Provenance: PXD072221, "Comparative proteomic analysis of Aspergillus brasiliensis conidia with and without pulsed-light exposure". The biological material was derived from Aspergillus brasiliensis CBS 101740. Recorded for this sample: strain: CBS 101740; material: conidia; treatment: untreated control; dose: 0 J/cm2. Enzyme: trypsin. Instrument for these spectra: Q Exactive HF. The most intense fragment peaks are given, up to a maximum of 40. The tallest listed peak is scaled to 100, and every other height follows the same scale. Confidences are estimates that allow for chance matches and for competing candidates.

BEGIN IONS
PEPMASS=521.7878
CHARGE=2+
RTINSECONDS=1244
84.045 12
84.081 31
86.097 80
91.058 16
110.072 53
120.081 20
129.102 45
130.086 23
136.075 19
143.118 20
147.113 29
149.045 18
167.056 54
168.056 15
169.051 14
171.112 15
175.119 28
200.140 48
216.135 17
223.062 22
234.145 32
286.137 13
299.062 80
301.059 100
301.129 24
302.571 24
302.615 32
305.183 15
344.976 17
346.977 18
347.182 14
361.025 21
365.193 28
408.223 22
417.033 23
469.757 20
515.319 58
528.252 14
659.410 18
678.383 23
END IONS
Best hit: NLHYPLASK, near certain
Molecular formula: C48H75N13O13; Mass error: +0.3 ppm; Matched intensity: 49%; From protein: Inosine-5'-monophosphate dehydrogenase (ASPBRDRAFT_42584, A0A1L9UMC6); Residues: 157-165; Measured neutral mass: 1041.561 Da
Peak assignments:
86.097 immonium L/I
515.319 y5
110.072 immonium H
200.140 a2
129.102 y1-H2O
234.145 y2
84.081 immonium K-NH3
147.113 y1
365.193 b3
301.129 internal HY
130.086 y1-NH3
678.383 y6
408.223 y7++
136.075 immonium Y
216.135 y2-H2O
305.183 y3
528.252 b4
347.182 b3-H2O